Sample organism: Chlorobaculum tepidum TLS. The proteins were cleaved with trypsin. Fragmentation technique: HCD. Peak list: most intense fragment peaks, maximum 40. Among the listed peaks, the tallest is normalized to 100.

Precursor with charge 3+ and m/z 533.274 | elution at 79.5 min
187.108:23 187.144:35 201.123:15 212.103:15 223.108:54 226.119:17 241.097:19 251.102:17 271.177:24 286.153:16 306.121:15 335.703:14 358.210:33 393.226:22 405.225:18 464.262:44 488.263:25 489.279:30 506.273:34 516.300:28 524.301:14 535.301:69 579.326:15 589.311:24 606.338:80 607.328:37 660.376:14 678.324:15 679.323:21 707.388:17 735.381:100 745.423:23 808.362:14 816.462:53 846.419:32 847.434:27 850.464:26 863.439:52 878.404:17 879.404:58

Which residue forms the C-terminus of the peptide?
R (arginine).

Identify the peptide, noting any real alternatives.
RTFTTQQEAAAFAR
Certainty: high
Close rivals: -

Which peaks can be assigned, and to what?
y_3 393.226, b_3 405.225, y_4 464.262, b_4-H2O 488.263, b_4 506.273, y_5 535.301, b_5-H2O 589.311, y_6 606.338, a_6 707.388, b_6 735.381, b_7-NH3 846.419, b_7 863.439

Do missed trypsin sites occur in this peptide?
The chain stayed uncut after R1, which makes 1.

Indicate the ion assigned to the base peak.
The peak at m/z 735.381 belongs to b_6, i.e. the first 6 residues (RTFTTQ), charge 1+.

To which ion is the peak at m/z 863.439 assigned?
The ion observed at m/z 863.439 is b_7. It represents the first 7 residues (RTFTTQQ), charge 1+.